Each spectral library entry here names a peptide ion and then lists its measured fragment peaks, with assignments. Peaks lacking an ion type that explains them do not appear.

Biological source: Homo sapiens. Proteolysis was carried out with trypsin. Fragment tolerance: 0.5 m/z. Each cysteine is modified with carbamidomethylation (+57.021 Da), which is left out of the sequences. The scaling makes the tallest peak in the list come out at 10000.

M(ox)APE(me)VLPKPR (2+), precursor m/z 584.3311
191.08,205 a2; 272.14,370 y2;
475.47,10000 y8^2; 497.33,2969 y4;
498.42,541 y4 iso1; 558.11,552 b5;
575.08,1991 precursor-H2O^2; 610.44,1853 y5;
611.45,466 y5 iso1; 671.26,1080 b6;
672.42,224 b6 iso1; 709.46,751 y6;
710.61,191 y6 iso1; 949.55,2175 y8;
950.52,882 y8 iso1
Assignment confidence: 0.90